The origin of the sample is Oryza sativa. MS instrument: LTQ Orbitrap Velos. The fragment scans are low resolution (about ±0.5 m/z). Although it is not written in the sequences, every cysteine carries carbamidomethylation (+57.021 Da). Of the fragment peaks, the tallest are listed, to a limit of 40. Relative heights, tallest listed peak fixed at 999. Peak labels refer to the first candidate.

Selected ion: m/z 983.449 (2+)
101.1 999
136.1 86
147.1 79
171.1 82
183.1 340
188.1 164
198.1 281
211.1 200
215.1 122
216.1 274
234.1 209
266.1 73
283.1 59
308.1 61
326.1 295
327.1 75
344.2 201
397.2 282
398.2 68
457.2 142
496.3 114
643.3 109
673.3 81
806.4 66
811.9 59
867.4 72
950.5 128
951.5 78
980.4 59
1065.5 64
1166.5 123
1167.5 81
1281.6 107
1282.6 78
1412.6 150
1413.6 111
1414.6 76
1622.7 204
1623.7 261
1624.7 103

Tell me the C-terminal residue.
Lysine (K).

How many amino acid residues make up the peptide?
Residues: 15.

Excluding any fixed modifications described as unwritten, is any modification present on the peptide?
Yes, phosphorylation on S7, oxidation on M10 and phosphorylation on T13.

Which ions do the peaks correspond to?
m/z 147.1: y1
m/z 457.2: y3
m/z 1623.7: y12
m/z 950.5: b8
m/z 643.3: y5-H3PO4
m/z 1412.6: y11-H3PO4
m/z 211.1: b2-H2O
m/z 326.1: b3-NH3
m/z 980.4: b9-H3PO4
m/z 951.5: b8+i
m/z 1413.6: y11-H3PO4+i
m/z 1624.7: y12+i

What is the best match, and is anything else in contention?
DINIEVS(ph)VQM(ox)RKT(ph)EK (99%)

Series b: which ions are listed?
b8.

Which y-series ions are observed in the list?
y1, y3 and y12.